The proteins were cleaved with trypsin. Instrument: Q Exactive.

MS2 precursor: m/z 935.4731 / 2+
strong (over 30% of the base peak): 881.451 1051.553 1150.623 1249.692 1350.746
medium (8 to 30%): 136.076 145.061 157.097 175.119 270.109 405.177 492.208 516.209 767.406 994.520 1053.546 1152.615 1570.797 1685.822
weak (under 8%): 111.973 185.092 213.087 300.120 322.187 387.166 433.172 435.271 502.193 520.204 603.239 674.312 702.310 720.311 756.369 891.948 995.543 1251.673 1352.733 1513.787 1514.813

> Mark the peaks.
y_1+ +R at 175.119, y_2+ +F at 322.187, y_3+ +I at 435.271, y_7+ at 767.406, y_8+ +N at 881.451, y_9+ +I at 994.520, y_10+ +G at 1051.553, y_11+ +V at 1150.623, y_12+ +V at 1249.692, y_13+ +T at 1350.746, y_14+ +Y at 1513.787, y_15+ +G at 1570.797, y_16+ +N[+0.9840] at 1685.822, y_17++ +P at 891.948, b_2+ +SP at 185.092, b_3+ +N[+0.9840] at 300.120, b_5+ +GY at 520.204, b_7+ +TV at 720.311, b_5-H2O+ at 502.193, b_6-H2O+ at 603.239, b_7-H2O+ at 702.310, a_2+ at 157.097, a_5+ at 492.208, int PN[+0.9840] at 213.087, int PN[+0.9840]G at 270.109, int PN[+0.9840]GY at 433.172, Imm-Y at 136.076

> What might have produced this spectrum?
SPN[+0.9840]GYTVVGINSSSAIFR, 0.99

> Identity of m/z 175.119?
m/z 175.119 is labelled y_1+, which refers to the last residue (R), charge 1+.